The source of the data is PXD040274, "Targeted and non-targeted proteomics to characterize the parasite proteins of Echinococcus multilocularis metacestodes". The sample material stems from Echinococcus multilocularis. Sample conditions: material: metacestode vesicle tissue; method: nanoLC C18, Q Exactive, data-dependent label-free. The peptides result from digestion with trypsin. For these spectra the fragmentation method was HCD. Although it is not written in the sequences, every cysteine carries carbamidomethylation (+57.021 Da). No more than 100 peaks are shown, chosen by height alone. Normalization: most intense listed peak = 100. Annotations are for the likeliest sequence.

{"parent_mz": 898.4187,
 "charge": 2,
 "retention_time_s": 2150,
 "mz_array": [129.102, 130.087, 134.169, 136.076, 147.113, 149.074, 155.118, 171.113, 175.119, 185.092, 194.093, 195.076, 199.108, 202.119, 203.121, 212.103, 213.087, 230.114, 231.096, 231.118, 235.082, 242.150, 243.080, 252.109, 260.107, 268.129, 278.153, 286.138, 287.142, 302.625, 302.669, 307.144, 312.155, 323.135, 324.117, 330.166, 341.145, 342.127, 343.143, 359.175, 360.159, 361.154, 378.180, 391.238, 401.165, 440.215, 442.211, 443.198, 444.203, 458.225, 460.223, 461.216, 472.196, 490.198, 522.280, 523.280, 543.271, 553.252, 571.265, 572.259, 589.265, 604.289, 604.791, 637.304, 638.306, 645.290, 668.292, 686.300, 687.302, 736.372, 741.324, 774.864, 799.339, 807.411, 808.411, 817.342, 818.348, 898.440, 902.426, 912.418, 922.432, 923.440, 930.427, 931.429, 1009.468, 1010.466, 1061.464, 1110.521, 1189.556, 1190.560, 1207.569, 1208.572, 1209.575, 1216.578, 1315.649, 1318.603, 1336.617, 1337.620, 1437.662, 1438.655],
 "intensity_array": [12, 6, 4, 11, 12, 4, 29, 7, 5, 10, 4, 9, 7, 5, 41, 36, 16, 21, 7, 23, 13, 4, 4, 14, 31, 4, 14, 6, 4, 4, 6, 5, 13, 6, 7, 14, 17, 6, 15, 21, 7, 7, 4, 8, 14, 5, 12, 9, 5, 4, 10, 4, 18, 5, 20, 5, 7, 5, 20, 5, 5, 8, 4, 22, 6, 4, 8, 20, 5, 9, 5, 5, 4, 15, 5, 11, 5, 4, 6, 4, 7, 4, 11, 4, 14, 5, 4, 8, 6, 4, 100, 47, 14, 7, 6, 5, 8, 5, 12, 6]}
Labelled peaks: 1207.569 [y11], 1208.572 [y11 M+1], 203.121 [a2], 212.103 [internal QT-H2O], 260.107 [internal MQ], 231.118 [b2], 637.304 [y5], 230.114 [internal QT], 359.175 [b3], 522.280 [y4], 213.087 [internal TE-H2O], 807.411 [y7], 343.143 [internal MQT-H2O], 401.165 [internal PTSD], 278.153 [y2], 1209.575 [y11 M+2], 1009.468 [y9], 147.113 [y1], 1437.662 [y13], 129.102 [y1-H2O], 442.211 [b4-H2O], 460.223 [b4], 443.198 [b4-NH3], 736.372 [y6], 1336.617 [y12], 391.238 [y3], 1110.521 [y10], 604.289 [y11²⁺], 171.113 [internal AV], 361.154 [internal MQT], 922.432 [y8], 231.096 [internal TE], 360.159 [internal DML], 199.108 [internal PT], 1189.556 [y11-H2O], 1438.655 [y13 M+1], 638.306 [y5 M+1], 130.087 [y1-NH3], 286.138 [internal PTS], 1337.620 [y12 M+1], 1318.603 [y12-H2O], 1010.466 [y9 M+1], 589.265 [b5], 490.198 [internal MQTE], 202.119 [internal QT-CO], 808.411 [y7 M+1], 444.203 [b4-NH3 M+1], 523.280 [y4 M+1], 268.129 [internal PTS-H2O], 604.791 [y11²⁺ M+1], 923.440 [y8 M+1], 1190.560 [y11-H2O M+1]
Candidate: VMQTEPTSDAVDMLMK
P(correct): 99%
Not ruled out: none close
Mods: none | Monoisotopic mass: 1794.8202 Da | Intensity explained: 65%